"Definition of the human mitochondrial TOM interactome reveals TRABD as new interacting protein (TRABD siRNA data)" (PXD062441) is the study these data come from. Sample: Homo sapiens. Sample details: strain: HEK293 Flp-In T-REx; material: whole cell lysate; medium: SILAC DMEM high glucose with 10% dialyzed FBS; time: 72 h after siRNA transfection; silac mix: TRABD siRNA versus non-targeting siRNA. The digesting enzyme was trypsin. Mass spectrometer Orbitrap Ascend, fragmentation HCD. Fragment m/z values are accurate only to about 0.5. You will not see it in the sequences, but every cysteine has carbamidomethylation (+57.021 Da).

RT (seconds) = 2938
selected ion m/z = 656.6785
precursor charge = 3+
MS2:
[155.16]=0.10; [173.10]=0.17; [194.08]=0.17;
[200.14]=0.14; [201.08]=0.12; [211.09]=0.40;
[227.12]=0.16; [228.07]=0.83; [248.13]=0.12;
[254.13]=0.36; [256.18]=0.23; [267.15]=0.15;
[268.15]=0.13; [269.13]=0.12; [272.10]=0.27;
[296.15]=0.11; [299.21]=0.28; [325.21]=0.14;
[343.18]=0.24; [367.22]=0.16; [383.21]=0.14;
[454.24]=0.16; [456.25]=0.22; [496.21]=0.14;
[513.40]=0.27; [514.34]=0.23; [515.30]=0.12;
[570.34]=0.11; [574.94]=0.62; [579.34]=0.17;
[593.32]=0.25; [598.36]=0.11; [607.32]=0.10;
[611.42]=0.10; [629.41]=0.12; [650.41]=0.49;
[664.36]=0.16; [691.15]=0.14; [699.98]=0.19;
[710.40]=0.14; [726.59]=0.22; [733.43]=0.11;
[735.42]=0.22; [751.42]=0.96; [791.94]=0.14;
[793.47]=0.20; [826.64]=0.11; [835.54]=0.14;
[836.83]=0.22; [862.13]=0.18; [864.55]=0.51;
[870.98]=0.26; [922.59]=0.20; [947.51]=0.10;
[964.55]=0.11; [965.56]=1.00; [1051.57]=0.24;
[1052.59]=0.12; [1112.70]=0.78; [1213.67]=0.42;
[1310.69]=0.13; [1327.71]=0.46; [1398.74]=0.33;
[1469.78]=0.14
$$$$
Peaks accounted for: y1+ at 155.16, y2+ at 256.18, y4+ at 456.25, y5+ at 593.32, y6+ at 650.41, y7+ at 751.42, y8+ at 864.55, y9+ at 965.56, y10+ at 1112.70, y11+ at 1213.67, y11++ at 607.32, y12+ at 1327.71, y12++ at 664.36, y13+ at 1398.74, y13++ at 699.98, y14+ at 1469.78, y14++ at 735.42, y15++ at 791.94, y16++ at 835.54, y17++ at 870.98, b2+ at 228.07, b3+ at 299.21, b6+ at 570.34, y3-H2O+ at 367.22, y7-H2O+ at 733.43, y9-H2O+ at 947.51, y11-H2O++ at 598.36, y12-NH3+ at 1310.69, y14-H2O++ at 726.59, y16-H2O++ at 826.64, y17-H2O++ at 862.13, b2-NH3+ at 211.09, a2+ at 200.14
Hits:
- VQASLAANTFTITGHAETK(+8), 99%
Mods: a heavy SILAC label on K19
Calculated mass: 1967.0204 Da
Matched intensity: 64%
Cleavages seen: 16 of 18
Protein: Transcription factor BTF3 (BTF3, P20290)